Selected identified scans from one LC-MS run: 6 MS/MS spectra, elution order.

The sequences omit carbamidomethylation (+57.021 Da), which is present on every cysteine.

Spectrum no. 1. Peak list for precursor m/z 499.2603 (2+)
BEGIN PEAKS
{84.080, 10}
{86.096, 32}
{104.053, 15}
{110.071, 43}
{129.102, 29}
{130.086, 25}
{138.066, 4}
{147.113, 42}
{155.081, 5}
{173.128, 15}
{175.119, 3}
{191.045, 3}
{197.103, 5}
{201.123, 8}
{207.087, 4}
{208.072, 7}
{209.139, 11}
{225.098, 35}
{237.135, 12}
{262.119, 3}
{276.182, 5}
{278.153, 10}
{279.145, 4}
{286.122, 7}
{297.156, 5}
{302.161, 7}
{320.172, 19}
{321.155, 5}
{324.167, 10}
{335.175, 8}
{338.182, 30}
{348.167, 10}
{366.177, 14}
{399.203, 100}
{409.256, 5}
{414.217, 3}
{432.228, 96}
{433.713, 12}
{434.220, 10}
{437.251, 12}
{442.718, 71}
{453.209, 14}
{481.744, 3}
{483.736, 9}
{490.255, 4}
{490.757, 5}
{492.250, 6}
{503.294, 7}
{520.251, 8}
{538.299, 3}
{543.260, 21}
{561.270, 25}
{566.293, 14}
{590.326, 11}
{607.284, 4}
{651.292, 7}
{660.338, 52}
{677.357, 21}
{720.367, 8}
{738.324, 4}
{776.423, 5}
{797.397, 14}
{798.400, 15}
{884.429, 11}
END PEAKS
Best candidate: ISHVEPGMK (confidence 99%)
Modified residues: none
Chemical formula: C43H72N12O13S
Calculated mass: 996.5063 Da
Error: -0.2 ppm
Peaks accounted for:
BEGIN PEAKS
{84.080, 10} = imm. K-17
{86.096, 32} = imm. L/I
{104.053, 15} = imm. M
{110.071, 43} = imm. H
{129.102, 29} = y1-18
{130.086, 25} = y1-17
{138.066, 4} = none
{147.113, 42} = y1
{155.081, 5} = PG internal
{173.128, 15} = a2
{175.119, 3} = none
{191.045, 3} = none
{197.103, 5} = SH-28 internal
{201.123, 8} = b2
{207.087, 4} = SH-18 internal
{208.072, 7} = none
{209.139, 11} = HV-28 internal
{225.098, 35} = SH internal
{237.135, 12} = HV internal
{262.119, 3} = none
{276.182, 5} = none
{278.153, 10} = y2
{279.145, 4} = none
{286.122, 7} = PGM internal
{297.156, 5} = none
{302.161, 7} = none
{320.172, 19} = b3-18
{321.155, 5} = none
{324.167, 10} = SHV internal
{335.175, 8} = y3
{338.182, 30} = b3
{348.167, 10} = HVE-18 internal
{366.177, 14} = HVE internal
{399.203, 100} = y7^2
{409.256, 5} = a4
{414.217, 3} = y4-18
{432.228, 96} = y4
{433.713, 12} = y8-18^2
{434.220, 10} = none
{437.251, 12} = b4
{442.718, 71} = y8^2
{453.209, 14} = SHVE internal
{481.744, 3} = none
{483.736, 9} = none
{490.255, 4} = parent-18^2
{490.757, 5} = parent-18^2 M+1
{492.250, 6} = none
{503.294, 7} = none
{520.251, 8} = none
{538.299, 3} = a5
{543.260, 21} = y5-18
{561.270, 25} = y5
{566.293, 14} = b5
{590.326, 11} = none
{607.284, 4} = none
{651.292, 7} = none
{660.338, 52} = y6
{677.357, 21} = none
{720.367, 8} = b7
{738.324, 4} = none
{776.423, 5} = none
{797.397, 14} = y7
{798.400, 15} = none
{884.429, 11} = y8
END PEAKS

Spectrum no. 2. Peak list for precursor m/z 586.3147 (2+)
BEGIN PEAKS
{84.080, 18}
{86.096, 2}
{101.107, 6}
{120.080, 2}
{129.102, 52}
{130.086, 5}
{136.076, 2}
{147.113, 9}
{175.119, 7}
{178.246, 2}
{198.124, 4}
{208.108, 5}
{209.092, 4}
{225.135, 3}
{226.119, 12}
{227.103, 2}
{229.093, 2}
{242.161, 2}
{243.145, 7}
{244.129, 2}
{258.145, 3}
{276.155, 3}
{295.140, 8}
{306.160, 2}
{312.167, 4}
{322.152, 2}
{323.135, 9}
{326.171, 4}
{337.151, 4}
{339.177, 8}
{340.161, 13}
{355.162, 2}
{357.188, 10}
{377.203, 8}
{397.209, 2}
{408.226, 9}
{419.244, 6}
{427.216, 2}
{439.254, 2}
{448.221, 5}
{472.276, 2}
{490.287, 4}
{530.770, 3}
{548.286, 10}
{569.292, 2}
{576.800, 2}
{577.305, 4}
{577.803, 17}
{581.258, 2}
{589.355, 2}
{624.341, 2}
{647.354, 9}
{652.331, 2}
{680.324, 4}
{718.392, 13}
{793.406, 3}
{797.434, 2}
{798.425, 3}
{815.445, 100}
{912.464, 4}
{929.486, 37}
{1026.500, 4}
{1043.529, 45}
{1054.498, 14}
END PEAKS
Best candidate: KNNPAVELMR (confidence 99%)
Modified residues: none
Chemical formula: C49H86N16O15S
Calculated mass: 1170.6179 Da
Error: -2.6 ppm
Peaks accounted for:
BEGIN PEAKS
{84.080, 18} = imm. K-17
{86.096, 2} = imm. L/I
{101.107, 6} = a1
{120.080, 2} = none
{129.102, 52} = none
{130.086, 5} = none
{136.076, 2} = none
{147.113, 9} = none
{175.119, 7} = y1
{178.246, 2} = none
{198.124, 4} = none
{208.108, 5} = none
{209.092, 4} = none
{225.135, 3} = b2-18
{226.119, 12} = b2-17
{227.103, 2} = none
{229.093, 2} = NN internal
{242.161, 2} = none
{243.145, 7} = b2
{244.129, 2} = none
{258.145, 3} = none
{276.155, 3} = none
{295.140, 8} = none
{306.160, 2} = y2
{312.167, 4} = none
{322.152, 2} = none
{323.135, 9} = none
{326.171, 4} = none
{337.151, 4} = none
{339.177, 8} = b3-18
{340.161, 13} = b3-17
{355.162, 2} = none
{357.188, 10} = b3
{377.203, 8} = none
{397.209, 2} = PAVE internal
{408.226, 9} = y7^2
{419.244, 6} = y3
{427.216, 2} = none
{439.254, 2} = none
{448.221, 5} = none
{472.276, 2} = none
{490.287, 4} = none
{530.770, 3} = none
{548.286, 10} = y4
{569.292, 2} = none
{576.800, 2} = none
{577.305, 4} = parent-18^2
{577.803, 17} = parent-17^2
{581.258, 2} = none
{589.355, 2} = none
{624.341, 2} = b6
{647.354, 9} = y5
{652.331, 2} = none
{680.324, 4} = none
{718.392, 13} = y6
{793.406, 3} = none
{797.434, 2} = y7-18
{798.425, 3} = y7-17
{815.445, 100} = y7
{912.464, 4} = y8-17
{929.486, 37} = y8
{1026.500, 4} = y9-17
{1043.529, 45} = y9
{1054.498, 14} = none
END PEAKS

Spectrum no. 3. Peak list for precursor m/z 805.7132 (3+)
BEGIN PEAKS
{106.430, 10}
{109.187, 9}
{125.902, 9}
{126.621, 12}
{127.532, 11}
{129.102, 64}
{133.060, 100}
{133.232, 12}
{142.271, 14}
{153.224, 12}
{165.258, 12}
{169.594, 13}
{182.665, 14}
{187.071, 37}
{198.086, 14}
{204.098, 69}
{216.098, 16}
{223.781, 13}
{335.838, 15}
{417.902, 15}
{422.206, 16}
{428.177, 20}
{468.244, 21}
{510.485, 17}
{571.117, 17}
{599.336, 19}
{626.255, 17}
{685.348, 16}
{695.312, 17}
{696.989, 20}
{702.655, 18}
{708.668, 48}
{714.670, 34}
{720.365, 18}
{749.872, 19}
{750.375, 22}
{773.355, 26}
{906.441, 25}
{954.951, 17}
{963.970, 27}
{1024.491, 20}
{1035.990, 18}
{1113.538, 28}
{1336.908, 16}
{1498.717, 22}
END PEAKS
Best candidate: ELDKLNEAEAKQEPTDNNTAAN (confidence 90%)
Modified residues: none
Chemical formula: C98H159N29O42
Calculated mass: 2414.1197 Da
Error: -0.8 ppm
Organism: Prevotella intermedia
Peaks accounted for:
BEGIN PEAKS
{106.430, 10} = none
{109.187, 9} = none
{125.902, 9} = none
{126.621, 12} = none
{127.532, 11} = none
{129.102, 64} = none
{133.060, 100} = y1
{133.232, 12} = none
{142.271, 14} = none
{153.224, 12} = none
{165.258, 12} = none
{169.594, 13} = none
{182.665, 14} = none
{187.071, 37} = y2-17
{198.086, 14} = none
{204.098, 69} = y2
{216.098, 16} = none
{223.781, 13} = none
{335.838, 15} = none
{417.902, 15} = none
{422.206, 16} = none
{428.177, 20} = PTDN internal
{468.244, 21} = b4-18
{510.485, 17} = none
{571.117, 17} = none
{599.336, 19} = b5
{626.255, 17} = none
{685.348, 16} = b12^2
{695.312, 17} = none
{696.989, 20} = none
{702.655, 18} = none
{708.668, 48} = none
{714.670, 34} = none
{720.365, 18} = none
{749.872, 19} = b13^2
{750.375, 22} = b13^2 M+1
{773.355, 26} = none
{906.441, 25} = b16^2
{954.951, 17} = b17-17^2
{963.970, 27} = none
{1024.491, 20} = b9-18
{1035.990, 18} = none
{1113.538, 28} = b10
{1336.908, 16} = none
{1498.717, 22} = b13
END PEAKS

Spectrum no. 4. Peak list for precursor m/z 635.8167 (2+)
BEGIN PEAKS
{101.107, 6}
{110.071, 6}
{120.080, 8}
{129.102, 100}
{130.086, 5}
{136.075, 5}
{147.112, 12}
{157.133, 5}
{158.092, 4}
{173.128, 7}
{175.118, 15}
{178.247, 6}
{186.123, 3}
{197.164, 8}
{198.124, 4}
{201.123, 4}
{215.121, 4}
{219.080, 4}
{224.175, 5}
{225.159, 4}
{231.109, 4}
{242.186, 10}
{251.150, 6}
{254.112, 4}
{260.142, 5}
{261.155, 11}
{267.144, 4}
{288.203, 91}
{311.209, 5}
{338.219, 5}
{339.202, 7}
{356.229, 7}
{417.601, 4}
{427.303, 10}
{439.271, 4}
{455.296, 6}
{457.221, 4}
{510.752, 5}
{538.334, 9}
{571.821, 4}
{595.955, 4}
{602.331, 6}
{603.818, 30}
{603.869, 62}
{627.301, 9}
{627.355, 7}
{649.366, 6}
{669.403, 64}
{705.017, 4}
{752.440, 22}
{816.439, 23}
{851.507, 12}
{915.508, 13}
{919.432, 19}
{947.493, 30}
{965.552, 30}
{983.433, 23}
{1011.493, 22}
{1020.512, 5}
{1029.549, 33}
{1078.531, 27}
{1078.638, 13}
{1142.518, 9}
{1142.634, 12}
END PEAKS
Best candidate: KMGGM(+15.99)TFVDLR (confidence 99%)
Modified residues: oxidation on M5
Chemical formula: C54H91N15O16S2
Calculated mass: 1269.6210 Da
Error: -1.7 ppm
Organism: Prevotella intermedia
Peaks accounted for:
BEGIN PEAKS
{101.107, 6} = a1
{110.071, 6} = none
{120.080, 8} = imm. F
{129.102, 100} = none
{130.086, 5} = none
{136.075, 5} = none
{147.112, 12} = none
{157.133, 5} = none
{158.092, 4} = y1-17
{173.128, 7} = none
{175.118, 15} = y1
{178.247, 6} = none
{186.123, 3} = none
{197.164, 8} = none
{198.124, 4} = none
{201.123, 4} = none
{215.121, 4} = none
{219.080, 4} = none
{224.175, 5} = none
{225.159, 4} = none
{231.109, 4} = none
{242.186, 10} = none
{251.150, 6} = none
{254.112, 4} = none
{260.142, 5} = b2
{261.155, 11} = none
{267.144, 4} = none
{288.203, 91} = y2
{311.209, 5} = none
{338.219, 5} = none
{339.202, 7} = none
{356.229, 7} = none
{417.601, 4} = none
{427.303, 10} = none
{439.271, 4} = none
{455.296, 6} = none
{457.221, 4} = b5-64
{510.752, 5} = none
{538.334, 9} = none
{571.821, 4} = none
{595.955, 4} = none
{602.331, 6} = none
{603.818, 30} = parent-64^2
{603.869, 62} = none
{627.301, 9} = parent-17^2
{627.355, 7} = none
{649.366, 6} = y5
{669.403, 64} = none
{705.017, 4} = none
{752.440, 22} = none
{816.439, 23} = none
{851.507, 12} = none
{915.508, 13} = none
{919.432, 19} = b9-64
{947.493, 30} = y9-64
{965.552, 30} = none
{983.433, 23} = b9
{1011.493, 22} = y9
{1020.512, 5} = none
{1029.549, 33} = none
{1078.531, 27} = y10-64
{1078.638, 13} = none
{1142.518, 9} = none
{1142.634, 12} = none
END PEAKS
Probable co-eluting peptide: KLNVM(+15.99)PNIGIR [z=2] - b2 242.186, b3 356.229, b4 455.296, b5 602.331, y6 669.403, y7 816.439, y8 915.508, y9 1029.549, y10 1142.634

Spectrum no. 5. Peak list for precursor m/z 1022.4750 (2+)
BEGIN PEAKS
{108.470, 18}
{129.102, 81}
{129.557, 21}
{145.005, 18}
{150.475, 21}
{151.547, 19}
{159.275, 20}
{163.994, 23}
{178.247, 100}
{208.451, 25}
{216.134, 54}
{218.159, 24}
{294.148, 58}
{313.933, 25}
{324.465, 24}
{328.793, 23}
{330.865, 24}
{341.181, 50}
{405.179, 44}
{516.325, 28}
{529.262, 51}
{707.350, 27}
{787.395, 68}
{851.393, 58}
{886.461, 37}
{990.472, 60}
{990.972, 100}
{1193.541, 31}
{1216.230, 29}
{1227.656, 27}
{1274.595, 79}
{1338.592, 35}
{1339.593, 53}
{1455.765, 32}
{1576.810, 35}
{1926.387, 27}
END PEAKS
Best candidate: SKTEM(+15.99)ISWDVSNNIEM(+15.99)K (confidence 90%)
Modified residues: oxidation on M5 and oxidation on M16
Chemical formula: C85H138N22O32S2
Calculated mass: 2042.9289 Da
Error: +3.2 ppm
Peaks accounted for:
BEGIN PEAKS
{108.470, 18} = none
{129.102, 81} = y1-18
{129.557, 21} = none
{145.005, 18} = none
{150.475, 21} = none
{151.547, 19} = none
{159.275, 20} = none
{163.994, 23} = none
{178.247, 100} = none
{208.451, 25} = none
{216.134, 54} = b2
{218.159, 24} = none
{294.148, 58} = y2
{313.933, 25} = none
{324.465, 24} = none
{328.793, 23} = none
{330.865, 24} = none
{341.181, 50} = none
{405.179, 44} = y3-18
{516.325, 28} = none
{529.262, 51} = b5-64
{707.350, 27} = none
{787.395, 68} = y7-64
{851.393, 58} = y7
{886.461, 37} = y8-64
{990.472, 60} = parent-64^2
{990.972, 100} = parent-64^2 M+1
{1193.541, 31} = b10
{1216.230, 29} = none
{1227.656, 27} = none
{1274.595, 79} = y11-64
{1338.592, 35} = y11
{1339.593, 53} = y11 M+1
{1455.765, 32} = none
{1576.810, 35} = none
{1926.387, 27} = none
END PEAKS

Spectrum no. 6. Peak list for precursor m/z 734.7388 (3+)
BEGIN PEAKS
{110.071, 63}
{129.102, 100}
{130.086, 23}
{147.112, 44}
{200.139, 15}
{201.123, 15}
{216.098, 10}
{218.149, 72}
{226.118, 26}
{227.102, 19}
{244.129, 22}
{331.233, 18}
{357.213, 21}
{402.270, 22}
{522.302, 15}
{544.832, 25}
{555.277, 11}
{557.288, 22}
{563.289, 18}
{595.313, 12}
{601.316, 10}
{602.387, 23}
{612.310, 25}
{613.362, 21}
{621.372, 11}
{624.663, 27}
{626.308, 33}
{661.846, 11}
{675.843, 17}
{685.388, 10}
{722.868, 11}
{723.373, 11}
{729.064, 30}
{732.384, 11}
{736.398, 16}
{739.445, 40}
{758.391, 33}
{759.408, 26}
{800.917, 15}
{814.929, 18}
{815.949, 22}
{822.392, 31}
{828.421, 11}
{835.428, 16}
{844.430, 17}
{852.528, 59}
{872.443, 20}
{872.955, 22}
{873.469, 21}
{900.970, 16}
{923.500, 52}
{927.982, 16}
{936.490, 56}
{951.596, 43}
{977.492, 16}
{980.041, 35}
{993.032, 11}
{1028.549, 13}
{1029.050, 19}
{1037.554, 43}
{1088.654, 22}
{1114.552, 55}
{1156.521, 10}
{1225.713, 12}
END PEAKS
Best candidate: KDITNLYEHHVLHSLAIAK (confidence 99%)
Modified residues: none
Chemical formula: C100H160N28O28
Calculated mass: 2201.1957 Da
Error: -0.5 ppm
Organism: Prevotella intermedia
Peaks accounted for:
BEGIN PEAKS
{110.071, 63} = imm. H
{129.102, 100} = y1-18
{130.086, 23} = y1-17
{147.112, 44} = y1
{200.139, 15} = y2-18
{201.123, 15} = y2-17
{216.098, 10} = TN internal
{218.149, 72} = y2
{226.118, 26} = b2-18
{227.102, 19} = b2-17
{244.129, 22} = b2
{331.233, 18} = y3
{357.213, 21} = b3
{402.270, 22} = y4
{522.302, 15} = none
{544.832, 25} = y10^2
{555.277, 11} = b5-17
{557.288, 22} = none
{563.289, 18} = none
{595.313, 12} = none
{601.316, 10} = none
{602.387, 23} = y6
{612.310, 25} = none
{613.362, 21} = y11^2
{621.372, 11} = none
{624.663, 27} = none
{626.308, 33} = b10^2
{661.846, 11} = none
{675.843, 17} = b11^2
{685.388, 10} = b6
{722.868, 11} = none
{723.373, 11} = b12-18^2
{729.064, 30} = parent-17^3
{732.384, 11} = b12^2
{736.398, 16} = none
{739.445, 40} = y7
{758.391, 33} = none
{759.408, 26} = y13^2
{800.917, 15} = b13^2
{814.929, 18} = none
{815.949, 22} = y14^2
{822.392, 31} = none
{828.421, 11} = none
{835.428, 16} = b14-18^2
{844.430, 17} = b14^2
{852.528, 59} = y8
{872.443, 20} = none
{872.955, 22} = none
{873.469, 21} = none
{900.970, 16} = b15^2
{923.500, 52} = y16^2
{927.982, 16} = b16-17^2
{936.490, 56} = b16^2
{951.596, 43} = y9
{977.492, 16} = b8
{980.041, 35} = y17^2
{993.032, 11} = b17^2
{1028.549, 13} = b18^2
{1029.050, 19} = y18-17^2
{1037.554, 43} = y18^2
{1088.654, 22} = y10
{1114.552, 55} = b9
{1156.521, 10} = none
{1225.713, 12} = y11
END PEAKS

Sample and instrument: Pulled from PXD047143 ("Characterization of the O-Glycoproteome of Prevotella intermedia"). Source organism: Prevotella intermedia ATCC 25611 = DSM 20706. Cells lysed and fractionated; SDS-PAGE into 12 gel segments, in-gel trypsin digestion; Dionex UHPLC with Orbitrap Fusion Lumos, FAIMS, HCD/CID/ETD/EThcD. The sample: strain: ATCC 25611. Protease: trypsin. Which instrument? Orbitrap Fusion Lumos.